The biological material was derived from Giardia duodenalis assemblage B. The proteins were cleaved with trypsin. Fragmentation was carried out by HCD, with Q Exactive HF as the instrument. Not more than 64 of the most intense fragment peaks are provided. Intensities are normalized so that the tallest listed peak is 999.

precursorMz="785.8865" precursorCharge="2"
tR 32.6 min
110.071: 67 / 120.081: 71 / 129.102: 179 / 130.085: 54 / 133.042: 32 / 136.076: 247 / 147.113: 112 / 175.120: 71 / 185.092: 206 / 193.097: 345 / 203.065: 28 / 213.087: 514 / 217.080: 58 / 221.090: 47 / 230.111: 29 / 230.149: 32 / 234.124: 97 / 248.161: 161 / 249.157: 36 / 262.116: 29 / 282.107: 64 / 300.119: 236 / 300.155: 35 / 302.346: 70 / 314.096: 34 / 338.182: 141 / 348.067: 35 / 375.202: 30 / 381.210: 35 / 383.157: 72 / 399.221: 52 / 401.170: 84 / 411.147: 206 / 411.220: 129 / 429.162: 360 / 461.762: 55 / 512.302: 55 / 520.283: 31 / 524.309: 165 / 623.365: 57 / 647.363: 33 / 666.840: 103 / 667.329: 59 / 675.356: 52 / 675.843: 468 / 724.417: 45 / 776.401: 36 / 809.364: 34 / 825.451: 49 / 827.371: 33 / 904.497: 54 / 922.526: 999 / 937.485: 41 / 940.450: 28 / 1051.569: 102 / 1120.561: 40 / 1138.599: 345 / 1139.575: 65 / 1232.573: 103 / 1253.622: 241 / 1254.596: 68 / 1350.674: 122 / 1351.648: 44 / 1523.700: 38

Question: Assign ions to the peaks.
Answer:
y1 +K	147.113
y2 +T	248.161
y3 +Y	411.220
y4 +L	524.309
y5 +V	623.365
y6 +T	724.417
y8 +PT	922.526
y8 2+	461.762
y9 +E	1051.569
y10 +S	1138.599
y11 +D	1253.622
y12 +P	1350.674
y12 2+	675.843
b2 +GY	221.090
y1-H2O	129.102
y1-NH3	130.085
y2-H2O	230.149
y8-H2O	904.497
y12-H2O 2+	666.840
y12-NH3 2+	667.329
a2	193.097
int(PD-CO)	185.092
int(DS)	203.065
int(PD)	213.087
int(SE)	217.080
int(PDS-H2O)	282.107
int(PDS)	300.119
int(PTT)	300.155
int(PTTV)	399.221
int(PDSE)	429.162
Y immonium	136.076

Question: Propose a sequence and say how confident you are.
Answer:
* GYPDSEPTTVLYTK | 99%

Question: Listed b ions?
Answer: b2.

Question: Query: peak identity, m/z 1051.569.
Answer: You are looking at y9 at m/z 1051.569, which corresponds to the last 9 residues (EPTTVLYTK), charge 1+.

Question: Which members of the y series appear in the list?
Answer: y1, y2, y3, y4, y5, y6, y8, y9, y10, y11 and y12.

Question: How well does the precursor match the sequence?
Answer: A theoretical m/z of 785.8854 puts the error at +1.4 ppm.